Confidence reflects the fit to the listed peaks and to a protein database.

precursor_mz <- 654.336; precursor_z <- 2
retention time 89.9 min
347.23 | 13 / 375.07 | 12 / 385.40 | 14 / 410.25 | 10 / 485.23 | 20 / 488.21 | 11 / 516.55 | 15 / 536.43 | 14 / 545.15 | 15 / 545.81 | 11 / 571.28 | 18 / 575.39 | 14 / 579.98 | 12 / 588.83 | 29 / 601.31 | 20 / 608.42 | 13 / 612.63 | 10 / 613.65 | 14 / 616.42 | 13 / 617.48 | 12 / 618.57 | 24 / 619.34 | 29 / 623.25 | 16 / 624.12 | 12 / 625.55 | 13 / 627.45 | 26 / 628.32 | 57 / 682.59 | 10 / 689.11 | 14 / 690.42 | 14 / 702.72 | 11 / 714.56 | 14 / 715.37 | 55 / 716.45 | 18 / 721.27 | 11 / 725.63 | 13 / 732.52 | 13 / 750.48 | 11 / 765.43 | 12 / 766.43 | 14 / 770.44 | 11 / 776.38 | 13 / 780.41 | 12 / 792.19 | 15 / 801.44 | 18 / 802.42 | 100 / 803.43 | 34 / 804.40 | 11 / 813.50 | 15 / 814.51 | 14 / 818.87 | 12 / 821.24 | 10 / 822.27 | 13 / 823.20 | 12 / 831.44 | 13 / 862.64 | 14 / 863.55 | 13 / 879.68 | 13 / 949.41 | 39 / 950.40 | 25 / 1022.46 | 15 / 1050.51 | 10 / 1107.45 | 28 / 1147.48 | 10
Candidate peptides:
- ISGTFSSGWTVR[Label:13C(6)15N(4)] | very high, 99%
PTMs: a heavy SILAC label on R12
Chemical formula: C52[13C]6H88N12[15N]4O18
Bonds covered: 7 of 11
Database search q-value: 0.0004
Protein: Microtubule-actin cross-linking factor 1, isoforms 1/2/3/4/5 (MACF1, Q9UPN3)
Location: 2032-2043
Taxon: Homo sapiens
Neutral mass: 1306.657 Da
Order not fixed by the main ion series: I1-S2, W9-R12
Fragment assignments: y7 = 802.42; y5 = 628.32; y6 = 715.37; y8 = 949.41; y7 M+1 = 803.43; y10 = 1107.45; y8 M+1 = 950.40; y4 = 571.28; y6 M+1 = 716.45; b5-H2O = 488.21; y9 = 1050.51

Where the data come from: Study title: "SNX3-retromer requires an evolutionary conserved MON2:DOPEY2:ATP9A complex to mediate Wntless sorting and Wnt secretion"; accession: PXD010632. The biological source of the sample is Homo sapiens. Sample details: strain: RPE-1; material: cell lysate; extract: GFP nanotrap immunoprecipitation; silac channels: GFP (light), GFP-SNX3 (medium), GFP-SNX12 (heavy). Protease used: trypsin. Instrument = LTQ Orbitrap Velos; fragmentation = CID. Fragments were measured at unit resolution, so match them within 0.5 m/z.